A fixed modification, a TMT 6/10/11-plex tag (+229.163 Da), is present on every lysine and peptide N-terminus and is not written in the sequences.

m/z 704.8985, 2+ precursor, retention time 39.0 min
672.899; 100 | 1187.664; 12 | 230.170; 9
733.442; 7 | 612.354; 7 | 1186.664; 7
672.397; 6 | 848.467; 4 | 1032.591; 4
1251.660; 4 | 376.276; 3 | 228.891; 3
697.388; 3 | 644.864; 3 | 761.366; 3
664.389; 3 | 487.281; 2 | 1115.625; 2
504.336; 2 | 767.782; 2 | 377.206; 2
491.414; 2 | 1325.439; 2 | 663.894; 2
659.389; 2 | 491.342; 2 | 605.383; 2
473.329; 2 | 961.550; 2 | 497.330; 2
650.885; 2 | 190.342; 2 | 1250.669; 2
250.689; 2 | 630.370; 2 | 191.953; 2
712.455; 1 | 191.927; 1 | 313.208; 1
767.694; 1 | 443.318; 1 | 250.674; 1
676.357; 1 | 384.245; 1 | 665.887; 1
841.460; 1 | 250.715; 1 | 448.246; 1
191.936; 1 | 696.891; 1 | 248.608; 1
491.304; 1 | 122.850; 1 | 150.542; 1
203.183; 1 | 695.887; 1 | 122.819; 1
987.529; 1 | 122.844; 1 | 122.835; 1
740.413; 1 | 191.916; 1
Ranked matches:
1) M[Oxidation]AIDQTQK [probable]
Mass error: +1.9 ppm; Cleavages seen: 7 of 7; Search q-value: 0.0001; Protein match: Small ribosomal subunit protein uS15 (rpsO, A0A0E3CPJ7); Residues: 1-8; Protein's organism: Lacticaseibacillus rhamnosus; Order not fixed by the main ion series: none
Peak labels: cleaved tag = 230.17, y(1) = 376.28, b(1) = 377.21, b(2)-CH4SO = 384.25, b(2) = 448.25, b(3)-CH4SO = 497.33, y(2) = 504.34, y(3) = 605.38, b(4)-CH4SO = 612.35, prec-CH4SO^2 = 672.90, b(4) = 676.36, prec-H2O^2 = 695.89, y(4) = 733.44, b(5)-CH4SO = 740.41, b(6)-CH4SO = 841.46, y(5) = 848.47, y(6) = 961.55, y(7) = 1032.59

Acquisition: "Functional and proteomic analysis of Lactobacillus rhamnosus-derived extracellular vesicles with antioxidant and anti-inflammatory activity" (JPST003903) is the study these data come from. The origin of the sample is Lacticaseibacillus rhamnosus. Sample details: strain: BS-Pro-8 (KCTC 15876BP); material: bacterial vesicles (extracellular vesicles and cell-derived vesicles, pooled); method: TMT 6-plex, nano-LC C18, Orbitrap Exploris 480; tmt channels: extracellular vesicles and cell-derived vesicles. Protease: trypsin. The experiment used HCD for fragmentation.